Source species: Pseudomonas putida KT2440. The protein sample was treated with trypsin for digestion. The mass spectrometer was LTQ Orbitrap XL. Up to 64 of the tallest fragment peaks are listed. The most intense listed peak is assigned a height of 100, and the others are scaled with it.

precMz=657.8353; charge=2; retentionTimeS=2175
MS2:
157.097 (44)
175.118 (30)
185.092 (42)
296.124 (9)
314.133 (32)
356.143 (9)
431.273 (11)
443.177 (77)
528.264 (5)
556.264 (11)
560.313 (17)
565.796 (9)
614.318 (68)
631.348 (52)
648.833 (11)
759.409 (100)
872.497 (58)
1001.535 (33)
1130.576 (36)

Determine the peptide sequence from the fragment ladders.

Charge 2+ and m/z 657.8353 put the neutral mass of the precursor at 1313.656 Da.

For the y series, read from the C-terminus and start from water plus a proton (19.018):
y1 175.118: +156.100 = R
y3 431.273: +256.155 = possibly K + Q
y4 560.313: +129.040 = E
y5 631.348: +71.035 = A
y6 759.409: +128.061 = Q
y7 872.497: +113.088 = L/I
y8 1001.535: +129.038 = E
y9 1130.576: +129.041 = E
From the last y ion to the whole peptide (MH+): 184.09 = possibly P + S

The b series is read from the N-terminus and starts from a proton (1.007):
b2 185.092: +184.085 = possibly P + S
b3 314.133: +129.041 = E
b4 443.177: +129.044 = E
b5 556.264: +113.087 = L/I

What the steps support is [184.085 Da]EELQAE[256.155 Da]R; they leave the rest open. L = Leu or Ile.

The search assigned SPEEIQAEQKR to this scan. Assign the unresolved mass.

SP weighs 184.085, for the gap of 184.085.
QK weighs 256.154, for the gap of 256.155.
Peptide mass: 1313.658 Da (calculated).

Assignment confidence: very high
What each peak is: a2 = 157.097 | y1 = 175.118 | b2 = 185.092 | b3-H2O = 296.124 | b3 = 314.133 | internal-PEE = 356.143 | y3 = 431.273 | b4 = 443.177 | a5 = 528.264 | b5 = 556.264 | y4 = 560.313 | y9^2+ = 565.796 | y10^2+ = 614.318 | y5 = 631.348 | precursor-H2O^2+ = 648.833 | y6 = 759.409 | y7 = 872.497 | y8 = 1001.535 | y9 = 1130.576